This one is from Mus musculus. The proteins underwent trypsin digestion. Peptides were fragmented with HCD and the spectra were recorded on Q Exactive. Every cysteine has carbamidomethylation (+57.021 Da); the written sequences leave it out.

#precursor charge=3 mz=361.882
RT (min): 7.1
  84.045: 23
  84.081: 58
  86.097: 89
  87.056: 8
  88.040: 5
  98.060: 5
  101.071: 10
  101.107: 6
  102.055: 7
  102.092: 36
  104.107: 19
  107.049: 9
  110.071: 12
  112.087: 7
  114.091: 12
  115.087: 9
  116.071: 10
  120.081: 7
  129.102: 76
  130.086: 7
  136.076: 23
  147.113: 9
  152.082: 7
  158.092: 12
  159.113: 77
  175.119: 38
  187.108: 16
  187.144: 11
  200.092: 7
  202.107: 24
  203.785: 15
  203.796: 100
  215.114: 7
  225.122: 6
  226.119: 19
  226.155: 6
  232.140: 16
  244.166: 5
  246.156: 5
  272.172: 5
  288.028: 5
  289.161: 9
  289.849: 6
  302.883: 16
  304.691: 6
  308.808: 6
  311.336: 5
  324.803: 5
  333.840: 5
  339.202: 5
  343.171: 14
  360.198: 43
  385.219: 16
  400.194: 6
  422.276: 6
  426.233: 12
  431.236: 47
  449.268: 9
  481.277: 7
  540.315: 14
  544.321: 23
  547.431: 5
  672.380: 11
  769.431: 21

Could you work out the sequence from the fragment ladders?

The precursor at m/z 361.882, charge 3+, has a neutral mass of 1082.624 Da.

Starting from water plus a proton (19.018), the y series reads from the C-terminus:
y1 175.119: +156.101 = R
y2 232.140: +57.021 = G
y3 360.198: +128.058 = Q
y4 431.236: +71.038 = A
y5 544.321: +113.085 = L/I
y6 672.380: +128.059 = Q
y7 769.431: +97.051 = P
Delta (MH+ - last y): 314.20 = unidentified residues

b ladder (N-terminus first), start = proton (1.007):
b2 187.108: +186.101 = possibly S + V (order not shown)
b? 540.315: +353.207 = unidentified residues

b 187.108 plus y 769.431 differs from the neutral mass plus two protons by 128.10 = K

The steps fix [186.101 Da]KPQLAQGR, where a mass stands for residues that they leave open. L stands for leucine or isoleucine, which have the same mass.

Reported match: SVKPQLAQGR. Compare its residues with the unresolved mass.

186.101: SV, 186.100 by calculation
Whole peptide: calculated 1082.620 Da, measured 1082.624.

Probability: 99%
Matched peaks: 175.119 -> y1 +R; 232.140 -> y2 +G; 360.198 -> y3 +Q; 431.236 -> y4 +A; 544.321 -> y5 +L; 672.380 -> y6 +Q; 769.431 -> y7 +P; 385.219 -> y7++; 449.268 -> y8++ +K; 187.108 -> b2 +SV; 540.315 -> b5 +KPQ; 158.092 -> y1-NH3; 215.114 -> y2-NH3; 343.171 -> y3-NH3; 159.113 -> a2; 226.119 -> PQ internal; 226.155 -> KP internal; 339.202 -> PQL internal; 84.045 -> Imm-Q-NH3; 84.081 -> Imm-K-NH3; 86.097 -> Imm-L/I; 101.071 -> Imm-Q; 101.107 -> Imm-K; 112.087 -> Imm-R-NH3